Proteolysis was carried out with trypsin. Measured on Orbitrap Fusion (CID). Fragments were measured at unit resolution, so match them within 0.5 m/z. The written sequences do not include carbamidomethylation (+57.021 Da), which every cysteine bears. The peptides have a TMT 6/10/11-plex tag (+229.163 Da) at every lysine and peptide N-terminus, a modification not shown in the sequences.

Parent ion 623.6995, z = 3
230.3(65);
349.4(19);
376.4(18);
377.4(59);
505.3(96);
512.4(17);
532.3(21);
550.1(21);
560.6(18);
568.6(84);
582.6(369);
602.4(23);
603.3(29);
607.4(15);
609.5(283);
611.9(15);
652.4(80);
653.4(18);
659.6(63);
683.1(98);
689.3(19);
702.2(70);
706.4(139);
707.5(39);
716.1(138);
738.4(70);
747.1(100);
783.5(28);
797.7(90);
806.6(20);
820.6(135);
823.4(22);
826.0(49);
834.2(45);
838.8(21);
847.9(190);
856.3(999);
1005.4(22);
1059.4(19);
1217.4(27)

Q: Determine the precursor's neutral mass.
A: First m/z − 1.00728, then × 3: 1868.077 Da.

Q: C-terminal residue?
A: That is arginine (R).

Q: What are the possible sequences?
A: FQFPGKPGIYTR
Match probability: 0.99
Next best: none close

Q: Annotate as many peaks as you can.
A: y6+ (706.4), y7++ (532.3), y10++ (683.1), y11++ (747.1), b1+ (377.4), b2+ (505.3), b3+ (652.4), b6++ (582.6), b8++ (659.6), b9++ (716.1), b10++ (797.7), b11++ (847.9), y5+ or y9++ (609.5), b3+ 13C (653.4), y6+ 13C (707.5)